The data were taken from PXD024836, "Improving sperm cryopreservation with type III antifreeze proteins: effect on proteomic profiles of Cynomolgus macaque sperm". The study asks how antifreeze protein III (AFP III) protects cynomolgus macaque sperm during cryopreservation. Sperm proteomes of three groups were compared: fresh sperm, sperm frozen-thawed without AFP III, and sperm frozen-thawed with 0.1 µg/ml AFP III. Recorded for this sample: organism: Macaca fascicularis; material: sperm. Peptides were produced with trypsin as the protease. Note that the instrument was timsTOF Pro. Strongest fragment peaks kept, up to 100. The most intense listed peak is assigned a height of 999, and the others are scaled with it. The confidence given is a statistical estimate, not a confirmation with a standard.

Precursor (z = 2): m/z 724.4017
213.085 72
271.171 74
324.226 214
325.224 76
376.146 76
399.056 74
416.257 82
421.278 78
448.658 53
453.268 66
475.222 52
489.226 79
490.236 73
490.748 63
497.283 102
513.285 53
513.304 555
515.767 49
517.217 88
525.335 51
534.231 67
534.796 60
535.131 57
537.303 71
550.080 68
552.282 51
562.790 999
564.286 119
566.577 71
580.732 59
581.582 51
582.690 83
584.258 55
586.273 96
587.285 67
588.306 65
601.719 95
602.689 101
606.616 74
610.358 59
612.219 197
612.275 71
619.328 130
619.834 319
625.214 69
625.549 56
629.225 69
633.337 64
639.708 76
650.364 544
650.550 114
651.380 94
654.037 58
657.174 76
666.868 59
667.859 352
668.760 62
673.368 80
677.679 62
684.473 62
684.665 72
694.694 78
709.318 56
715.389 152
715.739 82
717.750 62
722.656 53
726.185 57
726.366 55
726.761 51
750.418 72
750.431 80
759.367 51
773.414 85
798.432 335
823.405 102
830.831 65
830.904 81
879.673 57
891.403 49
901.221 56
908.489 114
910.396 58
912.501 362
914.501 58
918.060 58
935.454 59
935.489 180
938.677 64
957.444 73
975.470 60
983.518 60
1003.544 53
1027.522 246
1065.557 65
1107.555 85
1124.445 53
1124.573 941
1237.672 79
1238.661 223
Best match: LPLPDYVHPQLR
Certainty: high
Chemical formula: C68H106N18O17
Calculated mass: 1446.7983 Da
Bond coverage: 8 of 11
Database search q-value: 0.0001
Neutral mass: 1446.789 Da
Cleavage: one end was not made by the enzyme
Peak assignments:
- y3 +QLR, 416.257
- y4 +P, 513.304
- y5 +H, 650.364
- y7 +YV, 912.501
- y8 +D, 1027.522
- y9 +P, 1124.573
- y9++, 562.790
- y10 +L, 1237.672
- y10++, 619.328
- y11++ +P, 667.859
- b3 +LPL, 324.226
- b4 +P, 421.278
- b7 +DYV, 798.432
- b8 +H, 935.489
- y2-NH3, 271.171
- y5-NH3, 633.337
- y9-NH3, 1107.555
- precursor-H2O++, 715.389
- int PD, 213.085
- int PDY, 376.146
- int LPDY, 489.226
- int PDYVH, 612.275